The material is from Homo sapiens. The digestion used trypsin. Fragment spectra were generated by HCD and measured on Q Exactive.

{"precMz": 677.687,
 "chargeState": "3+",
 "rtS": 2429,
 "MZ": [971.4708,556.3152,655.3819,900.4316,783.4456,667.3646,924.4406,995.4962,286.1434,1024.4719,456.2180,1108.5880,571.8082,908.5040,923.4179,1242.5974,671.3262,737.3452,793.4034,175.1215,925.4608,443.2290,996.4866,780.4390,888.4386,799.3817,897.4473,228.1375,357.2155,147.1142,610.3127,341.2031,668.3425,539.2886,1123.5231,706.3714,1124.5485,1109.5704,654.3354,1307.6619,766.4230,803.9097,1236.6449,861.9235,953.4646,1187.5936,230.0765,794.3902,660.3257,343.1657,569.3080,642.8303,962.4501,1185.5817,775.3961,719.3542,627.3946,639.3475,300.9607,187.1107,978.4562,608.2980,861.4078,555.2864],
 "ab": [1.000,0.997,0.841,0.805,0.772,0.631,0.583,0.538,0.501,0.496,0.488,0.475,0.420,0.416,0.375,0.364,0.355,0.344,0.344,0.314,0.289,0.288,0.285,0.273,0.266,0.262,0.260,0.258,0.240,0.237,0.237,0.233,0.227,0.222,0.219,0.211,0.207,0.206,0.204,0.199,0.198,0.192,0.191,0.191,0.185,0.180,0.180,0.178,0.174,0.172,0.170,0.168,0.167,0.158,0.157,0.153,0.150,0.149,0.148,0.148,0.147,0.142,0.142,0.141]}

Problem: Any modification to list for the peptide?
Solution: No, none to report.

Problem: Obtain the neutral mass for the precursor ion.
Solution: It comes to 2030.039 Da, via (m/z − 1.00728) × 3.

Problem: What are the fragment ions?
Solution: y1 at 147.1142 | b3-H2O++ at 175.1215 | y2-NH3 at 187.1107 | b5 at 539.2886 | y6 at 608.2980 | b11-NH3++ at 639.3475 | b6 at 667.3646 | y7 at 737.3452 | y14++ at 775.3961 | b7 at 780.4390 | b8 at 908.5040 | y8 at 923.4179 | y9 at 1024.4719 | y10 at 1123.5231

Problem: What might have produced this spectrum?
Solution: RLPDGQLQVTWEDSTTGK, probability 99%

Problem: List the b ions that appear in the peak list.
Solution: b5, b6, b7 and b8.